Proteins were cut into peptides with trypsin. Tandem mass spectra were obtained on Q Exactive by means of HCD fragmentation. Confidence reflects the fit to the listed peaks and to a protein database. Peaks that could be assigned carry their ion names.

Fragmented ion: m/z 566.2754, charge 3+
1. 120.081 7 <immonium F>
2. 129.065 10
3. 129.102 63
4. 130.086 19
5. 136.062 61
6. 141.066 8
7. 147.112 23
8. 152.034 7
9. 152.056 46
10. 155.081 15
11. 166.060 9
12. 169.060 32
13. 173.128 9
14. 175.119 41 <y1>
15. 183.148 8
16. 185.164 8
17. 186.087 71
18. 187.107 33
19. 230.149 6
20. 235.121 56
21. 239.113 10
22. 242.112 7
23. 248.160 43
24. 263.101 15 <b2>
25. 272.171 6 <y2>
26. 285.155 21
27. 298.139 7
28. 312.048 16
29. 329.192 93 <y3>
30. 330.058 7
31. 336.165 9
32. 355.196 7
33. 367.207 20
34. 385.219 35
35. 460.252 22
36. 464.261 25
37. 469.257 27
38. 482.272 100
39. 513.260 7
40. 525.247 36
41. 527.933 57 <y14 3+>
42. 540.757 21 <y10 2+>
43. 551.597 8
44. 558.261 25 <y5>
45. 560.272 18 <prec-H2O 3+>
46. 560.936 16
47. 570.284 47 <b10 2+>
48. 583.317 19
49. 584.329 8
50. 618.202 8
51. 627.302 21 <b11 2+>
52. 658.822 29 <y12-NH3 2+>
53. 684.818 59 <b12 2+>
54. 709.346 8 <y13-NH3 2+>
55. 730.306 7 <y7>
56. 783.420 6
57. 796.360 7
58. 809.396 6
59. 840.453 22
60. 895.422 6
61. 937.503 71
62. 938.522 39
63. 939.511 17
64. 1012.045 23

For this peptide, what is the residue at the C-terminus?
The residue is arginine (R).

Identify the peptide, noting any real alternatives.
{"DFTPRPPRGDNDGPR": 0.99}